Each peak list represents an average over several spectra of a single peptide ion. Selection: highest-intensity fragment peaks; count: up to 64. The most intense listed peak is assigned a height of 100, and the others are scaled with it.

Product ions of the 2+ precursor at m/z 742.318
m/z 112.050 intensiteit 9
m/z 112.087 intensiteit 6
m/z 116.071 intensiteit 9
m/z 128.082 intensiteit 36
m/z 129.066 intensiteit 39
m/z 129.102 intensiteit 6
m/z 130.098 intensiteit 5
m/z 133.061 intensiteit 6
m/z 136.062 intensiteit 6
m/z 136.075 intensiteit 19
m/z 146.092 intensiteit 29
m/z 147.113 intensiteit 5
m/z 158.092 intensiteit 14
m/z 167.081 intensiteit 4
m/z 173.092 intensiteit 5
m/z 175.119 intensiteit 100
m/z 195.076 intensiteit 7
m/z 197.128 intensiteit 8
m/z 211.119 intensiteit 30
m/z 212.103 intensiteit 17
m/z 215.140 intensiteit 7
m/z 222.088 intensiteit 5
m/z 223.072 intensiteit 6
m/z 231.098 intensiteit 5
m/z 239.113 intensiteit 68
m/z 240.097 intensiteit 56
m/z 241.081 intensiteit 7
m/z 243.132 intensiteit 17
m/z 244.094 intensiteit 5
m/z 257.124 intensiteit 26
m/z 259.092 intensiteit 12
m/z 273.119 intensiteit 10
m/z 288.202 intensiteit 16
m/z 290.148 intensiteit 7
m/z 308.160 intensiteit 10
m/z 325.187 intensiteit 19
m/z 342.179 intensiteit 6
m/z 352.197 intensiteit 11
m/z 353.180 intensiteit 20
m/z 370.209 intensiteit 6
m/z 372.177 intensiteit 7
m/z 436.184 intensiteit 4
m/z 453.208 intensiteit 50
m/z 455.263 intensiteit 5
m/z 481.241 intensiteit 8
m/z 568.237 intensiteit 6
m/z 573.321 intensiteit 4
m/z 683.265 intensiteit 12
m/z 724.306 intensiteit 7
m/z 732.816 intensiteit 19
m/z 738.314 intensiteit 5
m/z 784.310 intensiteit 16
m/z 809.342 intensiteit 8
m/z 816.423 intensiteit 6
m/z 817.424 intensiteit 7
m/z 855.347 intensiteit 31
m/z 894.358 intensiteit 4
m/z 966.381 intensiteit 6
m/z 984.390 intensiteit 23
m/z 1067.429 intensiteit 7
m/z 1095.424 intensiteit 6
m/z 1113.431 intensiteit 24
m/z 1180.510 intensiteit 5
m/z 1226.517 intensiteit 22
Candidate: QQIEEATSDY[Nitrosyl]DR [90%]
Modified residues: nitrosylation on Y10
Calculated mass: 1482.6223 Da
Share of listed intensity explained: 39%
From protein: Chaperonin GroEL (groEL, P0A6F5)
Residues: 351-362
Taxon: Escherichia coli
Order not shown by the fragments: E4-Y10
Interpreted peaks:
112.087,R-17 immonium
136.075,Y immonium
158.092,y(1)-17
175.119,y(1)
239.113,b(2)-18
240.097,b(2)-17
257.124,b(2)
273.119,y(2)-17
290.148,y(2)
352.197,b(3)-18
353.180,b(3)-17
370.209,b(3)
372.177,internal IEE
481.241,b(4)-18
984.390,b(9)-18

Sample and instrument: Sample organism: Escherichia coli. Spectra were acquired by HCD fragmentation.